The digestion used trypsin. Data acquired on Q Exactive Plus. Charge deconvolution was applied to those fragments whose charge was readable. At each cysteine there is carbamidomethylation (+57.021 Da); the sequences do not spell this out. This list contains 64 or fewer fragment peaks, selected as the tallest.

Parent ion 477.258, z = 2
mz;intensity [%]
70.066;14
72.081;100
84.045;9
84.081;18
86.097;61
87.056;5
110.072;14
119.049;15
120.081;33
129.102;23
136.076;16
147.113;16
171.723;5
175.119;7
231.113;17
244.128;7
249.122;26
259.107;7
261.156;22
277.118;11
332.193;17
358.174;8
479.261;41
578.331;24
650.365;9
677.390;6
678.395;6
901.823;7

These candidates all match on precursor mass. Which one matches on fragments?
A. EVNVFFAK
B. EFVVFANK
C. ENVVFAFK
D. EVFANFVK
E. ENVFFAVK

It is B, EFVVFANK.

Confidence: 0.99
Fragment matches: 72.081 -> Imm-V; 84.045 -> Imm-E-18; 84.081 -> Imm-K-17; 87.056 -> Imm-N; 120.081 -> Imm-F; 129.102 -> y1-18; 147.113 -> y1; 244.128 -> y2-17; 249.122 -> a2; 259.107 -> b2-18; 261.156 -> y2; 277.118 -> b2; 332.193 -> y3; 358.174 -> b3-18; 479.261 -> y4; 578.331 -> y5